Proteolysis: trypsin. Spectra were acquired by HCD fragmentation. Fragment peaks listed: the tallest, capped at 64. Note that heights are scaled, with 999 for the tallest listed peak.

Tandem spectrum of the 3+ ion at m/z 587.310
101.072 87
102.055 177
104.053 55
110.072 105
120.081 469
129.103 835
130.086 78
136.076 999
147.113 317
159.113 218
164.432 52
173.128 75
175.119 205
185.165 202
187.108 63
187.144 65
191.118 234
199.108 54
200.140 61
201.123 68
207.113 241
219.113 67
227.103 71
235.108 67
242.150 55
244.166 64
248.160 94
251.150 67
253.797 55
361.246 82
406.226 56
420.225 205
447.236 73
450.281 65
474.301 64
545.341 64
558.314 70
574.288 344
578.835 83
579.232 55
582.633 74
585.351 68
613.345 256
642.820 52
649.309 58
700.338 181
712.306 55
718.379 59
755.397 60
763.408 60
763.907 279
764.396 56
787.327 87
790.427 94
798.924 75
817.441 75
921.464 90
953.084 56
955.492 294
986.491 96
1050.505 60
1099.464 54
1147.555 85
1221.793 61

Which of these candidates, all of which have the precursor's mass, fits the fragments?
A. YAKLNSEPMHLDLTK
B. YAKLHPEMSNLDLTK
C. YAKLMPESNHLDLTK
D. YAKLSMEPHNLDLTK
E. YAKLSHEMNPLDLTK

B; YAKLHPEMSNLDLTK. Tally of matched b and y ions: 8 for A, 15 for B, 8 for C, 8 for D and 8 for E.

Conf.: strong
Peak assignments: 102.055 [Imm-E] | 104.053 [Imm-M] | 110.072 [Imm-H] | 129.103 [y1-H2O] | 130.086 [y1-NH3] | 136.076 [Imm-Y] | 147.113 [y1] | 199.108 [internal-PE-CO] | 200.140 [internal-AK] | 207.113 [a2] | 227.103 [internal-PE] | 235.108 [b2] | 248.160 [y2] | 251.150 [internal-LH] | 361.246 [y3] | 420.225 [b7 2+] | 450.281 [internal-AKLH] | 574.288 [y10 2+] | 585.351 [a5] | 613.345 [b5] | 642.820 [b11 2+] | 700.338 [b12 2+] | 763.408 [y13 2+] | 790.427 [y7] | 798.924 [y14 2+] | 921.464 [y8] | 1050.505 [y9] | 1147.555 [y10]